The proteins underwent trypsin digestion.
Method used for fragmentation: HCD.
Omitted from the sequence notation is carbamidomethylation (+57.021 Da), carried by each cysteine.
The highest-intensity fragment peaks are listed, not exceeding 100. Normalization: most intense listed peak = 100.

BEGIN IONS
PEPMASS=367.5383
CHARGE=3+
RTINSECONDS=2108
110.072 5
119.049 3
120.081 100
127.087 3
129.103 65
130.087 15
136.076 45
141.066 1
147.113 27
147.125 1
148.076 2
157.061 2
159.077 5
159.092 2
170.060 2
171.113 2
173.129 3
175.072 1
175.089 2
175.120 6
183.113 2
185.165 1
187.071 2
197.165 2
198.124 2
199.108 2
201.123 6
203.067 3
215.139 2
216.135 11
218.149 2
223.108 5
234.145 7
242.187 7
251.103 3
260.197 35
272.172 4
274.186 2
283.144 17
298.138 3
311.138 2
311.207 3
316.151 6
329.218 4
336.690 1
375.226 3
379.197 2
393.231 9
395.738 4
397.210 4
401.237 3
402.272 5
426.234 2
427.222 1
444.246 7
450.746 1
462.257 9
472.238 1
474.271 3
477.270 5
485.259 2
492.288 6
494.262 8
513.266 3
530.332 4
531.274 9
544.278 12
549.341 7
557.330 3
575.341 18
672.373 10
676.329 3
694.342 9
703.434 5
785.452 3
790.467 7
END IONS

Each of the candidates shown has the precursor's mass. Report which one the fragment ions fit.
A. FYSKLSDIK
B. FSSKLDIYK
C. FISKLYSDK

A, which is FYSKLSDIK. The counts of b and y ions that match are 10 for A, 2 for B and 3 for C.

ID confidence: 99%
Fragment ions: 147.113: y1+; 260.197: y2+; 375.226: y3+; 462.257: y4+; 575.341: y5+; 703.434: y6+; 790.467: y7+; 395.738: y7++; 477.270: y8++; 311.138: b2+; 129.103: y1-H2O+; 130.087: y1-NH3+; 242.187: y2-H2O+; 444.246: y4-H2O+; 557.330: y5-H2O+; 283.144: a2+; 173.129: int(LS-CO); 175.072: int(SD-CO); 183.113: int(LS-H2O); 198.124: int(SK-H2O); 201.123: int(LS); 203.067: int(SD); 216.135: int(SK); 223.108: int(YS-CO); 251.103: int(YS); 298.138: int(LSD-H2O); 311.207: int(SKL-H2O); 316.151: int(LSD); 329.218: int(SKL); 379.197: int(YSK); 120.081: imm(F); 136.076: imm(Y)